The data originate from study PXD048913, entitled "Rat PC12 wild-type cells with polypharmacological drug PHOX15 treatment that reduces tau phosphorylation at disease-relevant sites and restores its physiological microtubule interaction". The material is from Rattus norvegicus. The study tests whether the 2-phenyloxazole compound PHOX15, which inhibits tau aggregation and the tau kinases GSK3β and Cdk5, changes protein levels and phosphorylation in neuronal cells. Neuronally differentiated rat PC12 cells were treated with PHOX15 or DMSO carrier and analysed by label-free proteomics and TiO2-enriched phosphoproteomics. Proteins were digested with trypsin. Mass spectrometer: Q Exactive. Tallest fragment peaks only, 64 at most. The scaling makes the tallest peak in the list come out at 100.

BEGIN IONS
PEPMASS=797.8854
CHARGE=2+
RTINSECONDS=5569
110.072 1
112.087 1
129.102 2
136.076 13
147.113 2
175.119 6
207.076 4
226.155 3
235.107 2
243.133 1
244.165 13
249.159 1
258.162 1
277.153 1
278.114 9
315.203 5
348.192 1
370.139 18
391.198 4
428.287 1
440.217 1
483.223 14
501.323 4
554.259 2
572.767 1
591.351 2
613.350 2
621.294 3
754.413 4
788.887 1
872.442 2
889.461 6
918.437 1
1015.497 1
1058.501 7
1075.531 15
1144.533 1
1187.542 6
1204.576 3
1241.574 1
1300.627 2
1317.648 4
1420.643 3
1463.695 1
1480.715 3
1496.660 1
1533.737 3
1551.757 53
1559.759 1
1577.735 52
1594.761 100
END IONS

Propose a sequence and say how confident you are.
(carb)-AYLEGEC(cam)VEGLRR
Certainty: fairly high

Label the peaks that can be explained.
112.087 = Imm-R-NH3, 136.076 = Imm-Y, 175.119 = y1, 278.114 = b2, 391.198 = b3, 501.323 = y4, 613.350 = y5-NH3, 788.887 = parent-H2O^2, 872.442 = y7-NH3, 889.461 = y7, 1058.501 = y9-NH3, 1075.531 = y9, 1187.542 = y10-NH3, 1204.576 = y10, 1300.627 = y11-NH3, 1317.648 = y11, 1420.643 = b12, 1463.695 = y12-NH3, 1480.715 = y12, 1594.761 = parent

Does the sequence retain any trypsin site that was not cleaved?
Cleavage did not occur after R12; the total is 1.

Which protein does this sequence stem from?
Protein involved in peptide presentation (RT1.Ag, P70527), residues 158 to 170; it is shared, with other genes numbering 1.

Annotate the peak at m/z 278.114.
m/z 278.114 is labelled b2, which refers to the first 2 residues (AY), charge 1+.